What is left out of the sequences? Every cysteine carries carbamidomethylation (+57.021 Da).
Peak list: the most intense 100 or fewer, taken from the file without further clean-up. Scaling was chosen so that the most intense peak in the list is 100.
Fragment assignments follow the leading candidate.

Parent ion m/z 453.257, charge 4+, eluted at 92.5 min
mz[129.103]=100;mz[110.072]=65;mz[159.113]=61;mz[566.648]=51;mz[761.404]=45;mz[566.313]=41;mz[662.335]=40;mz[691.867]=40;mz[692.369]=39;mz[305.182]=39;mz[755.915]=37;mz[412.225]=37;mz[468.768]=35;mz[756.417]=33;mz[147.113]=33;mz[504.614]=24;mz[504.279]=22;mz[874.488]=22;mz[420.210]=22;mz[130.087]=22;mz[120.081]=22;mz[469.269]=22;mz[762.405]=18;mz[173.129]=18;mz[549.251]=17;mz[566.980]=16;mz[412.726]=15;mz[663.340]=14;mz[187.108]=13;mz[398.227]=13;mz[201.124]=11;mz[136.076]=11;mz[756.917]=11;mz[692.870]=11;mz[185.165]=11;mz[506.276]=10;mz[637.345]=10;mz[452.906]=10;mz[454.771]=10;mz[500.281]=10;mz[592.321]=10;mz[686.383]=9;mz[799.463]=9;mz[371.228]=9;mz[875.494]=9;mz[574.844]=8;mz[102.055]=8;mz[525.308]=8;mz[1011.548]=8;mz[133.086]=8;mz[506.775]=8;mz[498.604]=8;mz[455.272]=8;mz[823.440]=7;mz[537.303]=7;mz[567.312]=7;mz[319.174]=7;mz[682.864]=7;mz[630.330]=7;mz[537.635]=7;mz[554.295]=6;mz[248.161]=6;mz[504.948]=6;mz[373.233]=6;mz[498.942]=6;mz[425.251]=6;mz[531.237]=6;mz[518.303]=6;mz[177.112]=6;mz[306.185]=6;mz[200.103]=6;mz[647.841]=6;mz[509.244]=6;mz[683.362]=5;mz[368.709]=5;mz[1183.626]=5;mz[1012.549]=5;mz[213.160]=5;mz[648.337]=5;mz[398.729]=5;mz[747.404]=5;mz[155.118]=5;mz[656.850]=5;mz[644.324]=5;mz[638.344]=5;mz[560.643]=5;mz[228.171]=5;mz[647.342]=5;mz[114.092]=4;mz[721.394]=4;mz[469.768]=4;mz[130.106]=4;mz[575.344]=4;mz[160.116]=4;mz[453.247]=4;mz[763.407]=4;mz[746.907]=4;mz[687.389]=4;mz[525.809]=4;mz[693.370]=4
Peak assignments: immonium E 102.055; immonium H 110.072; y1-H2O 129.103; y1-NH3 130.087; y1-H2O iso1 130.106; y1 147.113; int SV-CO 159.113; int SV-CO iso1 160.116; a2 173.129; int IV-CO 185.165; int SV 187.108; int AQ 200.103; b2 201.124; int IV 213.160; int VK 228.171; y2 248.161; y3 305.182; y3 iso1 306.185; y4 420.210; b9++ 468.768; b9++ iso1 469.269; b9++ iso2 469.768; y14+++ 504.279; y14+++ iso1 504.614; y14+++ iso2 504.948; y9++ 506.276; y9++ iso1 506.775; b10++ 525.308; b10++ iso1 525.809; y5-H2O 531.237; y15+++ 537.303; y15+++ iso1 537.635; y5 549.251; y16+++ 566.313; y16+++ iso1 566.648; y16+++ iso2 566.980; y16+++ iso3 567.312; b11++ 574.844; b11++ iso1 575.344; y11++ 592.321; y6-H2O 644.324; y12-H2O++ 647.342; y12-NH3++ 647.841; y12-NH3++ iso1 648.337; y6 662.335; y6 iso1 663.340; y13-H2O++ 682.864; y13-H2O++ iso1 683.362; y13++ 691.867; y13++ iso1 692.369; y13++ iso2 692.870; y13++ iso3 693.370; y14-H2O++ 746.907; y14-NH3++ 747.404; y14++ 755.915; y14++ iso1 756.417; y14++ iso2 756.917; y7 761.404; y7 iso1 762.405; y7 iso2 763.407; b8 799.463; y8 874.488; y8 iso1 875.494; y9 1011.548; y9 iso1 1012.549; y11 1183.626
Interpretation: LSVKAQTAHIVLEDGTK [confident]
Monoisotopic mass: 1808.9996 Da
Share of listed intensity explained: 80%
Backbone bonds with an ion: 14 of 16
Source protein: Carbamoyl-phosphate synthase [ammonia], mitochondrial (CPS1, P31327)
Measured neutral mass: 1808.999 Da
Order not shown by the fragments: A5-Q6, T7-A8

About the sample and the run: Species of origin: Homo sapiens. The sample: method: Q Exactive, LC-MS/MS. Fragment ions were generated by HCD.